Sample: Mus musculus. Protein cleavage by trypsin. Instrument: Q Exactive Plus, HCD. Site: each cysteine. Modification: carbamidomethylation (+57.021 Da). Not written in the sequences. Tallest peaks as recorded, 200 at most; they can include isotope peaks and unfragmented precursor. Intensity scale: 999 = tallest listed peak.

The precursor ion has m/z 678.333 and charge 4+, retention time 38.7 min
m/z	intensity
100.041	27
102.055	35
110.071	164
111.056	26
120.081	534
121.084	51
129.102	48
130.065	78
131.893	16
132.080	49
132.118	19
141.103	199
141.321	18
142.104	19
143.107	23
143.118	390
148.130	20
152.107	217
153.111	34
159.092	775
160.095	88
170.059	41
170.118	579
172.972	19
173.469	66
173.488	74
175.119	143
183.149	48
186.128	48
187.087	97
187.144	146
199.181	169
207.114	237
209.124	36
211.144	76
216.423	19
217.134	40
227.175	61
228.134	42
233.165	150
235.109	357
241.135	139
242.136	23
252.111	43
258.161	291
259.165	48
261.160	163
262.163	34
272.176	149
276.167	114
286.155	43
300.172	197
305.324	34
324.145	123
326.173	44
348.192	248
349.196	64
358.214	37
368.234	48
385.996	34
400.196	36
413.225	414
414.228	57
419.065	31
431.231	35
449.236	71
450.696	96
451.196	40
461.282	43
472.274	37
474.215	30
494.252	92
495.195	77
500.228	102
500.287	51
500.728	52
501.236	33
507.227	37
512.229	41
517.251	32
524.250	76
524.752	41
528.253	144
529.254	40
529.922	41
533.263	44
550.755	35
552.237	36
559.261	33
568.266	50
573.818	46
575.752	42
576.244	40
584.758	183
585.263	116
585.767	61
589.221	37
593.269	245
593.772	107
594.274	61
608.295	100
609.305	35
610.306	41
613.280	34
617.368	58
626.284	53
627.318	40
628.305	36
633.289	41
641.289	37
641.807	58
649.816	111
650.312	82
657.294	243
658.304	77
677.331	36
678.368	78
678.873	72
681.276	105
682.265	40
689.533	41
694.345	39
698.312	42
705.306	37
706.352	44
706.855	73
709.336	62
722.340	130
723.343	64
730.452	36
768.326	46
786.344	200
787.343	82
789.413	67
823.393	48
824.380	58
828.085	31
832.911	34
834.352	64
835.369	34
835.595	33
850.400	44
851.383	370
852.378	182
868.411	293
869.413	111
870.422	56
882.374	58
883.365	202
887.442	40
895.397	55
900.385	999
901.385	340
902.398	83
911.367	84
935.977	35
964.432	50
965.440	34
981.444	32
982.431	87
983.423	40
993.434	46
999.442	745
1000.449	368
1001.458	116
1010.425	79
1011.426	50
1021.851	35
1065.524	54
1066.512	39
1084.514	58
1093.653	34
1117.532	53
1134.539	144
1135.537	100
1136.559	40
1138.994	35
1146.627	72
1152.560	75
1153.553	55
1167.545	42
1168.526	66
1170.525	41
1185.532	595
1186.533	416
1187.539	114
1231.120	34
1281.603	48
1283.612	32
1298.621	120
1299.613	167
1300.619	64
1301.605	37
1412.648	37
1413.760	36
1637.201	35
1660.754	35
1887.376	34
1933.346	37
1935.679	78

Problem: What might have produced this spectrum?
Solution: {"GIWHNNEK[hydroxyisobutyryl]SFLIWVNEEDHTR": 0.90}

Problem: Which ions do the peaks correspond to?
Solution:
  102.055 immonium E
  110.071 immonium H
  120.081 immonium F
  121.084 immonium F 13C
  143.118 a2
  159.092 immonium W
  160.095 immonium W 13C
  175.119 y1
  199.181 LI-CO internal
  207.114 y3++
  227.175 LI internal
  233.165 FL-CO internal
  235.109 SF internal
  252.111 HN internal
  258.161 y2-H2O
  259.165 y2-H2O 13C
  261.160 FL internal
  262.163 FL internal 13C
  272.176 IW-CO internal
  276.167 y2
  286.155 WV internal
  300.172 IW internal
  324.145 WH internal
  348.192 SFL internal
  349.196 SFL internal 13C
  400.196 WVN internal
  413.225 y3
  414.228 y3 13C
  450.696 y7++
  451.196 y7++ 13C
  494.252 b4
  495.195 HNNE internal
  500.228 y8++
  500.728 y8++ 13C
  524.250 b8-H2O++
  524.752 b8-H2O++ 13C
  528.253 y4
  529.254 y4 13C
  533.263 b8++
  552.237 WHNN internal
  568.266 b9-NH3++
  584.758 y9-NH3++
  585.263 y9-NH3++ 13C
  585.767 y9-NH3++ 13C2
  593.269 y9++
  593.772 y9++ 13C
  594.274 y9++ 13C2
  608.295 b5
  641.289 y10-NH3++
  641.807 b10-NH3++
  649.816 y10++
  650.312 y10++ 13C
  657.294 y5
  694.345 a6
  705.306 b6-NH3
  706.352 y11++
  706.855 b11++
  722.340 b6
  723.343 b6 13C
  768.326 y6-H2O
  786.344 y6
  787.343 y6 13C
  823.393 y13++
  834.352 b7-NH3
  851.383 b7
  882.374 y7-H2O
  883.365 y7-NH3
  900.385 y7
  901.385 y7 13C
  981.444 y8-H2O
  982.431 y8-NH3
  999.442 y8
  1000.449 y8 13C
  1001.458 y8 13C2
  1065.524 b8
  1134.539 b9-H2O
  1135.537 b9-H2O 13C
  1152.560 b9
  1185.532 y9
  1186.533 y9 13C
  1187.539 y9 13C2
  1281.603 b10-H2O
  1298.621 y10
  1299.613 b10
  1300.619 b10 13C

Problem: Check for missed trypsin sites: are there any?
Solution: No.